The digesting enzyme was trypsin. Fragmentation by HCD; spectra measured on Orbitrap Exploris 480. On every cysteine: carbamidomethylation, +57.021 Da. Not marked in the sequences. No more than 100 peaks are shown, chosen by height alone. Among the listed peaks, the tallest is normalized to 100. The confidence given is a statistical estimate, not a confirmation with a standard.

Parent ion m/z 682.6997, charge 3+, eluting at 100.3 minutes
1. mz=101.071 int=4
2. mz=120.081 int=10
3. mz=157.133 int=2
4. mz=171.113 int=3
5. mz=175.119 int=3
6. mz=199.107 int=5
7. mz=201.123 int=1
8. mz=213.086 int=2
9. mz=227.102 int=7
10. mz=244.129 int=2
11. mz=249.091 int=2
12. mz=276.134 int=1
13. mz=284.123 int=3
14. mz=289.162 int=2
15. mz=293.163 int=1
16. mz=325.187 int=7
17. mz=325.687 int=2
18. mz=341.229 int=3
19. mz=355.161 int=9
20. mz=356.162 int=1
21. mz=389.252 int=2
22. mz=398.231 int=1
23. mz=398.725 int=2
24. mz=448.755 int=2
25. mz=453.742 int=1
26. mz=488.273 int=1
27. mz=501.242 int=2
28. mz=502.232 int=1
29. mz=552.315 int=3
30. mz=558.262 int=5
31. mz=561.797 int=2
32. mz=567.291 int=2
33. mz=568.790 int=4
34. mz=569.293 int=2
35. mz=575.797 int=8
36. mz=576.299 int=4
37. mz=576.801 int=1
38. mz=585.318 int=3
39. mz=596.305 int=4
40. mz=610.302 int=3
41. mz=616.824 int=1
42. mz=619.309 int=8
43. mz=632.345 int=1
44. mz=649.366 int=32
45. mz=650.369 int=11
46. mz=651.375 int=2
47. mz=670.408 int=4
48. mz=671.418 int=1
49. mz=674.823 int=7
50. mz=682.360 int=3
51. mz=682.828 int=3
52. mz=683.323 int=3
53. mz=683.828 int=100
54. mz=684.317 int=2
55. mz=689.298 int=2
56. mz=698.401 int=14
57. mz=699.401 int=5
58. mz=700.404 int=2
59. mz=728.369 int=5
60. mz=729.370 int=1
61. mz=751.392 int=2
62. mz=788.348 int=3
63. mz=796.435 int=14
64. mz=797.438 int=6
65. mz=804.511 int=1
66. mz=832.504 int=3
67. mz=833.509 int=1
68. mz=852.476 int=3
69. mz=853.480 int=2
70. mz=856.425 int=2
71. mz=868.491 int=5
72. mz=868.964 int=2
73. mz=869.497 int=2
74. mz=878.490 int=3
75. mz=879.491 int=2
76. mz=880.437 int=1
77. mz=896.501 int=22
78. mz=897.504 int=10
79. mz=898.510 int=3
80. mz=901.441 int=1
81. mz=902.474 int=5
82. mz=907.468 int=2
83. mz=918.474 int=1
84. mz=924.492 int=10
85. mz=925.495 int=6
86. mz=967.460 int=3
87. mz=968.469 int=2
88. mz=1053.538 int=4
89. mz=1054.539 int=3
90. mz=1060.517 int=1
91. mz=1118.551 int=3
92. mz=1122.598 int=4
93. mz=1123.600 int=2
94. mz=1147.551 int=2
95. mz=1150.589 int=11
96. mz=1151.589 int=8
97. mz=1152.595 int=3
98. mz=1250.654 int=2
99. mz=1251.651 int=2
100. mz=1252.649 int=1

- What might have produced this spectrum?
  AIRPM(+15.99)LPTPEQFPYTLR
Est. probability: 0.99
Other candidates: nothing close

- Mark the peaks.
  101.071,imm(Q)
120.081,imm(F)
157.133,a(2)
171.113,internal-PT-CO
175.119,y(1)
199.107,internal-PT
227.102,internal-PE
276.134,internal-QF
293.163,b(5)++
325.187,y(5)++
325.687,y(5)++ 13C
341.229,b(3)
355.161,internal-PEQ
356.162,internal-PEQ 13C
389.252,y(3)
398.231,b(7)++
398.725,y(6)++
448.755,b(8)++
453.742,y(7)-H2O++
488.273,b(9)-H2O++
502.232,internal-PEQF
552.315,y(4)
561.797,b(10)++
567.291,y(9)-NH3++
569.293,y(14)+++
575.797,y(9)++
576.299,y(9)++ 13C
576.801,y(9)++ 13C2
585.318,b(5)
616.824,b(11)-H2O++
632.345,y(5)-NH3
649.366,y(5)
650.369,y(5) 13C
651.375,y(5) 13C2
670.408,a(6)
698.401,b(6)
699.401,b(6) 13C
700.404,b(6) 13C2
796.435,y(6)
797.438,y(6) 13C
832.504,b(8)-CH4SO
833.509,b(8)-CH4SO 13C
878.490,b(8)-H2O
879.491,b(8)-H2O 13C
896.501,b(8)
897.504,b(8) 13C
898.510,b(8) 13C2
907.468,y(7)-NH3
924.492,y(7)
925.495,y(7) 13C
1053.538,y(8)
1054.539,y(8) 13C
1122.598,b(10)
1123.600,b(10) 13C
1150.589,y(9)
1151.589,y(9) 13C
1152.595,y(9) 13C2
1250.654,b(11)
1251.651,b(11) 13C
1252.649,b(11) 13C2
Further peaks fit a co-eluting peptide: M(+15.99)GEGQVAVISGFQGLGPDNR, 3+, precursor 683.33. Ions: y(2) 289.162, y(4) 501.242, y(5) 558.262, y(7) 728.369, y(8) 856.425, b(9) 901.441, y(10) 1060.517, y(11) 1147.551